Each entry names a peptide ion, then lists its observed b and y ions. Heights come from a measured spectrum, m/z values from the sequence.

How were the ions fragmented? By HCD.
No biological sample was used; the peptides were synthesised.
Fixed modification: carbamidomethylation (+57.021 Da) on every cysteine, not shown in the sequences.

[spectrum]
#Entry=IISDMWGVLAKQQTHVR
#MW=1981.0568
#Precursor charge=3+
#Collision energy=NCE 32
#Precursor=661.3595
mass | INTENSITY % | label
----- | ----- | -----
175.1190 | 16 | y1
227.1754 | 27 | b2
314.2074 | 15 | b3
484.2752 | 5 | y8^2+
540.8173 | 6 | y9^2+
618.8622 | 15 | y11^2+
640.3525 | 4 | y5
711.9019 | 13 | y12^2+
768.4111 | 25 | y6
777.4221 | 14 | y13^2+
834.9355 | 10 | y14^2+
878.4516 | 100 | y15^2+
896.5061 | 17 | y7
934.9936 | 20 | y16^2+
967.5432 | 24 | y8
1080.6272 | 25 | y9
1236.7172 | 18 | y11

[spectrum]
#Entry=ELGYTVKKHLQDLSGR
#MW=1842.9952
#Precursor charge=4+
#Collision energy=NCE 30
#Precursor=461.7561
mass | INTENSITY % | label
----- | ----- | -----
160.0899 | 1 | y3^2+
175.1190 | 2 | y1
216.6319 | 1 | y4^2+
232.1404 | 4 | y2
243.1339 | 1 | b2
319.1725 | 22 | y3
338.1747 | 1 | y6^2+
394.5632 | 1 | y10^3+
394.7167 | 1 | y7^2+
427.5860 | 2 | y11^3+
432.2565 | 6 | y4
461.2685 | 22 | y12^3+
463.2462 | 5 | y8^2+
515.6230 | 9 | y13^3+
527.2936 | 5 | y9^2+
534.6301 | 100 | y14^3+
547.2834 | 9 | y5
557.3018 | 1 | b15^3+
572.3248 | 7 | y15^3+
585.3375 | 1 | b10^2+
591.3411 | 12 | y10^2+
640.8753 | 8 | y11^2+
675.3420 | 5 | y6
691.3992 | 13 | y12^2+
788.4261 | 2 | y7
801.4415 | 1 | y14^2+
925.4850 | 2 | y8
1053.5800 | 1 | y9

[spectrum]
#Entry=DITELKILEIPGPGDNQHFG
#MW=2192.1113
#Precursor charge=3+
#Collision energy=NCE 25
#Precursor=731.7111
mass | INTENSITY % | label
----- | ----- | -----
223.1077 | 2 | y2
229.1183 | 3 | b2
330.1660 | 1 | b3
360.1666 | 1 | y3
436.1883 | 10 | y8^2+
459.2086 | 2 | b4
464.6990 | 1 | y9^2+
513.2254 | 100 | y10^2+
528.3028 | 4 | b9^2+
569.7675 | 5 | y11^2+
572.2926 | 2 | b5
584.8448 | 2 | b10^2+
602.2681 | 2 | y5
700.3876 | 1 | b6
717.2951 | 1 | y6
774.3165 | 1 | y7
811.4203 | 1 | y15^2+
813.4716 | 2 | b7
867.9623 | 1 | y16^2+
871.3693 | 5 | y8
926.5557 | 2 | b8
928.3907 | 6 | y9
932.4836 | 1 | y17^2+
983.0074 | 4 | y18^2+
1025.4435 | 23 | y10
1055.5983 | 14 | b9
1168.6824 | 15 | b10
1322.7566 | 1 | b12

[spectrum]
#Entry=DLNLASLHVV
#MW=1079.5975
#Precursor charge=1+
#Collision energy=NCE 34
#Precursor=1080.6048
mass | INTENSITY % | label
----- | ----- | -----
217.1547 | 4 | y2
229.1183 | 11 | b2
343.1612 | 64 | b3
354.2136 | 100 | y3
456.2453 | 39 | b4
467.2976 | 14 | y4
527.2824 | 28 | b5
554.3297 | 23 | y5
614.3144 | 30 | b6
625.3668 | 10 | y6
727.3985 | 12 | b7
738.4509 | 5 | y7
852.4938 | 3 | y8
864.4574 | 83 | b8
963.5258 | 36 | b9
965.5778 | 4 | y9

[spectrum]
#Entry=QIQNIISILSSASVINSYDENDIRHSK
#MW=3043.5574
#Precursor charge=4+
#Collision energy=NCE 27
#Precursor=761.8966
mass | INTENSITY % | label
----- | ----- | -----
147.1128 | 37 | y1
234.1448 | 10 | y2
242.1499 | 21 | b2
370.2085 | 6 | b3
484.2514 | 11 | b4
597.3355 | 28 | b5
710.4196 | 9 | b6
739.3369 | 25 | y12^2+
795.8790 | 62 | y13^2+
797.4516 | 20 | b7
845.4132 | 27 | y14^2+
869.4588 | 5 | y7
888.9292 | 57 | y15^2+
910.5356 | 12 | b8
924.4478 | 50 | y16^2+
967.9637 | 42 | y17^2+
1011.4798 | 100 | y18^2+
1068.0219 | 23 | y19^2+
1168.0798 | 16 | y21^2+
1477.6666 | 6 | y12

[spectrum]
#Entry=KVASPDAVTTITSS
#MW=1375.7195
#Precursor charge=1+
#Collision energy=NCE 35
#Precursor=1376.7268
mass | INTENSITY % | label
----- | ----- | -----
228.1707 | 3 | b2
294.1296 | 4 | y3
299.2078 | 9 | b3
386.2398 | 23 | b4
483.2926 | 8 | b5
598.3195 | 63 | b6
609.3090 | 4 | y6
669.3566 | 44 | b7
708.3774 | 1 | y7
768.4250 | 100 | b8
779.4146 | 1 | y8
869.4727 | 35 | b9
970.5204 | 34 | b10
991.4942 | 11 | y10
1078.5262 | 1 | y11
1083.6045 | 53 | b11
1149.5634 | 1 | y12
1184.6521 | 15 | b12
1271.6842 | 8 | b13

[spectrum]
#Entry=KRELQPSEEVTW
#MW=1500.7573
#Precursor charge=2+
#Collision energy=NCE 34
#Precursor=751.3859
mass | INTENSITY % | label
----- | ----- | -----
205.0972 | 64 | y1
285.2033 | 5 | b2
306.1448 | 92 | y2
376.7243 | 5 | b6^2+
405.2133 | 1 | y3
414.2459 | 5 | b3
420.2403 | 9 | b7^2+
484.7616 | 26 | b8^2+
527.3300 | 12 | b4
549.2829 | 76 | b9^2+
598.8171 | 22 | b10^2+
649.3409 | 9 | b11^2+
655.3886 | 100 | b5
752.4413 | 3 | b6
839.4734 | 6 | b7
847.3832 | 3 | y7
968.5160 | 23 | b8
1097.5586 | 78 | b9
1196.6270 | 23 | b10
1297.6747 | 5 | b11

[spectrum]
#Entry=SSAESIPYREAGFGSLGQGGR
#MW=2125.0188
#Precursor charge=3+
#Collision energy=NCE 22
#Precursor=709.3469
mass | INTENSITY % | label
----- | ----- | -----
175.0713 | 4 | b2
175.1190 | 1 | y1
246.1084 | 2 | b3
289.1619 | 1 | y3
294.1666 | 1 | y6^2+
337.6826 | 1 | y7^2+
366.1934 | 1 | y8^2+
375.1510 | 7 | b4
417.2205 | 2 | y4
439.7276 | 2 | y9^2+
462.1831 | 4 | b5
468.2383 | 1 | y10^2+
474.2419 | 12 | y5
560.7671 | 1 | b10^2+
575.2672 | 8 | b6
587.3260 | 2 | y6
596.2856 | 2 | b11^2+
624.7964 | 2 | b12^2+
646.3287 | 1 | y13^2+
674.3580 | 4 | y7
698.3306 | 3 | b13^2+
726.8413 | 2 | b14^2+
727.8604 | 2 | y14^2+
731.3795 | 8 | y8
770.3574 | 2 | b15^2+
776.3868 | 100 | y15^2+
826.8994 | 1 | b16^2+
832.9288 | 11 | y16^2+
855.4101 | 1 | b17^2+
876.4448 | 22 | y17^2+
878.4479 | 2 | y9
919.4394 | 1 | b18^2+
935.4694 | 4 | y10
940.9661 | 9 | y18^2+
976.4847 | 7 | y19^2+
1191.5641 | 1 | b11
1248.5854 | 1 | b12
1395.6539 | 1 | b13

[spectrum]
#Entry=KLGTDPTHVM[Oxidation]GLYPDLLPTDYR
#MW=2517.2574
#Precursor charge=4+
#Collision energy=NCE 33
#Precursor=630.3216
mass | INTENSITY % | label
----- | ----- | -----
175.1190 | 17 | y1
242.1863 | 3 | b2
326.1585 | 49 | y5^2+
338.1823 | 57 | y2
382.7005 | 3 | y6^2+
425.7245 | 1 | b8^2+
453.2092 | 6 | y3
475.2587 | 1 | b9^2+
515.2824 | 7 | b5
545.2824 | 3 | y9^2+
548.7764 | 3 | b10^2+
554.2569 | 13 | y4
577.2872 | 9 | b11^2+
633.8292 | 26 | b12^2+
636.3171 | 1 | y16^3+
651.3097 | 100 | y5
683.3561 | 5 | y11^2+
689.3591 | 1 | b19^3+
713.3828 | 1 | b7
715.3608 | 32 | b13^2+
763.8872 | 1 | b14^2+
764.3937 | 6 | y6
821.4007 | 27 | b15^2+
850.4418 | 2 | b8
877.4778 | 1 | y7
877.9427 | 8 | b16^2+
903.4482 | 1 | y15^2+
949.5101 | 2 | b9
1266.6511 | 1 | b12

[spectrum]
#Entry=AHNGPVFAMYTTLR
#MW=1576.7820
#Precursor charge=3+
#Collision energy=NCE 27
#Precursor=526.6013
mass | INTENSITY % | label
----- | ----- | -----
175.1190 | 4 | y1
209.1033 | 3 | b2
239.1139 | 3 | b5^2+
245.6528 | 1 | y4^2+
288.2030 | 5 | y2
288.6481 | 1 | b6^2+
323.1462 | 2 | b3
327.1845 | 8 | y5^2+
362.1823 | 11 | b7^2+
380.1677 | 4 | b4
389.2507 | 17 | y3
392.7047 | 6 | y6^2+
397.7008 | 20 | b8^2+
428.2233 | 1 | y7^2+
463.2211 | 3 | b9^2+
477.2205 | 2 | b5
490.2984 | 59 | y4
501.7575 | 2 | y8^2+
544.7527 | 1 | b10^2+
576.2889 | 35 | b6
653.3617 | 100 | y5
723.3573 | 29 | b7
784.4022 | 55 | y6
794.3944 | 49 | b8
855.4393 | 26 | y7
925.4349 | 20 | b9
1002.5077 | 7 | y8
1088.4982 | 1 | b10

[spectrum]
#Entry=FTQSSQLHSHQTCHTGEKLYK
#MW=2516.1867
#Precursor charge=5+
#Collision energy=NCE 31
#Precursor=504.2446
mass | INTENSITY % | label
----- | ----- | -----
147.1128 | 48 | y1
249.1234 | 45 | b2
310.1761 | 42 | y2
369.2133 | 4 | y6^2+
419.7371 | 23 | y7^2+
423.2602 | 18 | y3
464.2140 | 6 | b4
488.2665 | 14 | y8^2+
501.2454 | 15 | y12^3+
508.7434 | 7 | b9^2+
530.2560 | 19 | y13^3+
551.2460 | 10 | b5
551.3552 | 9 | y4
568.2819 | 23 | y9^2+
575.9424 | 30 | y14^3+
577.2729 | 5 | b10^2+
613.6371 | 21 | y15^3+
618.8057 | 18 | y10^2+
656.3232 | 19 | y16^3+
682.8350 | 17 | y11^2+
685.3339 | 44 | y17^3+
714.3446 | 100 | y18^3+
737.4192 | 38 | y6
751.3644 | 52 | y12^2+
794.8805 | 30 | y13^2+
838.4669 | 31 | y7
863.4099 | 26 | y14^2+
919.9520 | 10 | y15^2+

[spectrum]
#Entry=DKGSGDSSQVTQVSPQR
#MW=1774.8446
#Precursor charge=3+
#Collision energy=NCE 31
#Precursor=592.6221
mass | INTENSITY % | label
----- | ----- | -----
175.1190 | 14 | y1
200.6188 | 8 | y3^2+
244.1292 | 7 | b2
244.1348 | 7 | y4^2+
301.1506 | 4 | b3
400.2303 | 31 | y3
408.2221 | 11 | y7^2+
431.6805 | 9 | b9^2+
481.2147 | 11 | b10^2+
487.2623 | 100 | y4
531.7385 | 29 | b11^2+
560.2311 | 15 | b6
586.3307 | 80 | y5
595.7678 | 10 | b12^2+
645.3021 | 7 | b13^2+
647.2631 | 7 | b7
714.3893 | 51 | y6
734.2952 | 8 | b8
815.4370 | 81 | y7
862.3537 | 45 | b9
914.5054 | 10 | y8
961.4221 | 27 | b10
1062.4698 | 7 | b11

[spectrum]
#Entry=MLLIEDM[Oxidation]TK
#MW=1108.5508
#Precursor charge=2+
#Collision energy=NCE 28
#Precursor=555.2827
mass | INTENSITY % | label
----- | ----- | -----
147.1128 | 1 | y1
245.1318 | 85 | b2
248.1605 | 2 | y2
358.2159 | 29 | b3
376.6784 | 2 | y6^2+
395.1959 | 6 | y3
433.2204 | 5 | y7^2+
471.3000 | 2 | b4
489.7625 | 3 | y8^2+
510.2228 | 13 | y4
639.2654 | 60 | y5
752.3495 | 74 | y6
865.4335 | 100 | y7
978.5176 | 15 | y8

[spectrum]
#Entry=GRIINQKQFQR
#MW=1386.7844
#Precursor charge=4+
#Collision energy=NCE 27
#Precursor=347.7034
mass | INTENSITY % | label
----- | ----- | -----
175.1190 | 40 | y1
214.1299 | 80 | b2
225.6266 | 5 | y3^2+
303.1775 | 35 | y2
327.2139 | 100 | b3
353.7034 | 19 | y5^2+
405.2315 | 2 | b10^3+
417.7327 | 8 | y6^2+
440.2980 | 31 | b4
450.2459 | 57 | y3
469.7802 | 6 | b8^2+
474.7541 | 31 | y7^2+
554.3409 | 12 | b5
578.3045 | 66 | y4
682.3995 | 2 | b6
706.3995 | 28 | y5
810.4944 | 3 | b7